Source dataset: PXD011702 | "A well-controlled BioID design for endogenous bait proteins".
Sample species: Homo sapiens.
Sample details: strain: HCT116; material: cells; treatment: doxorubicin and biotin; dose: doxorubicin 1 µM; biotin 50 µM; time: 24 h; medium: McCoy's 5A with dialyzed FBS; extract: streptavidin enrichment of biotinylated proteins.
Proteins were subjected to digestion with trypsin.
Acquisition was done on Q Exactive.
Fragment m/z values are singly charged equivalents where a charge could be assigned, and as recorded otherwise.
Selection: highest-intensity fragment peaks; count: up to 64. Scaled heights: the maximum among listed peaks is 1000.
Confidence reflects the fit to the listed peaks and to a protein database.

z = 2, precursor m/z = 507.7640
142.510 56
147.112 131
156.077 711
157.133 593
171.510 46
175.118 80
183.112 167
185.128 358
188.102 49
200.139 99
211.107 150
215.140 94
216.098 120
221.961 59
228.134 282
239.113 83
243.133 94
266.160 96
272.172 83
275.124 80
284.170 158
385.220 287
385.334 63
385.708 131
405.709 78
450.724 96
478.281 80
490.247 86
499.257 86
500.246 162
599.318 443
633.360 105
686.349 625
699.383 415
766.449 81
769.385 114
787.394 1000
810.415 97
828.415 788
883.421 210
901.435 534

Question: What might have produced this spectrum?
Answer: LNTSVDTHK (confidence 99%)

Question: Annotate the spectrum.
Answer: 147.112 -> y1, 188.102 -> NT-CO internal, 200.139 -> a2, 211.107 -> b2-NH3, 216.098 -> NT internal, 228.134 -> b2, 239.113 -> TH internal, 266.160 -> y2-H2O, 284.170 -> y2, 385.220 -> y3, 499.257 -> prec-NH3++, 500.246 -> y4, 599.318 -> y5, 686.349 -> y6, 769.385 -> y7-H2O, 787.394 -> y7, 883.421 -> y8-H2O, 901.435 -> y8

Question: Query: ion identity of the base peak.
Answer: The ion y7 gives the peak at m/z 787.394; it corresponds to the last 7 residues (TSVDTHK), charge 1+.

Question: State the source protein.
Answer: Probable JmjC domain-containing histone demethylation protein 2C (JMJD1C, Q15652), residues 627 to 635.

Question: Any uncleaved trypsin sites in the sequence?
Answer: No, none.